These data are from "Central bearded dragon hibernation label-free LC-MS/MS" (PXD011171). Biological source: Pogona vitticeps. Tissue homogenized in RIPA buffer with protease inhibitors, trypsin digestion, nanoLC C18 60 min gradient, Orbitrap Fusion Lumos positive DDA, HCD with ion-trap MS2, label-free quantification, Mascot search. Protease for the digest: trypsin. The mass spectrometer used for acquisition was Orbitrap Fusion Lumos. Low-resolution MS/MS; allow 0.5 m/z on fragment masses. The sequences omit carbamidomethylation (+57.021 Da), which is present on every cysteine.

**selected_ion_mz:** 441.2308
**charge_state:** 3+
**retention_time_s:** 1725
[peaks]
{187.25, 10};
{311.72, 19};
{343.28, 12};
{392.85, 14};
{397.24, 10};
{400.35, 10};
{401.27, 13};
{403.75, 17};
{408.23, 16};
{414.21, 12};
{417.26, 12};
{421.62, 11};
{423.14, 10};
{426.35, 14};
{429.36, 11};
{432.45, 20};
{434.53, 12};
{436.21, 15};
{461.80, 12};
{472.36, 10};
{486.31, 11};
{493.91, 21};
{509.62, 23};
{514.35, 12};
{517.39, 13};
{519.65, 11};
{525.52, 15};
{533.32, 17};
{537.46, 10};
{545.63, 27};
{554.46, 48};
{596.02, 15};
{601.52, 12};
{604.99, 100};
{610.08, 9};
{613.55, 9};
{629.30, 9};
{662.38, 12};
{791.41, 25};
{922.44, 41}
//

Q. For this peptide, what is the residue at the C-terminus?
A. Residue: arginine (R).

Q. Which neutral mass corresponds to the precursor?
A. 1320.671 Da [(m/z − 1.00728) × 3].

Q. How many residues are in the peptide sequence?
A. 11 residues long.

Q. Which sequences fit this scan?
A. ITGKMEETKER
Confidence in the match: confident
Other contenders: n/a

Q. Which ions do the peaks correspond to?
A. 187.25 (a2) | 400.35 (b4) | 403.75 (y10(3+)) | 414.21 (y3-H2O) | 432.45 (y3) | 461.80 (y7(2+)) | 533.32 (y4) | 554.46 (y9(2+)) | 604.99 (y10(2+)) | 662.38 (y5) | 791.41 (y6) | 922.44 (y7)

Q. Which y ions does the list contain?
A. y3, y4, y5, y6, y7, y9 and y10.

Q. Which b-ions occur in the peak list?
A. b4.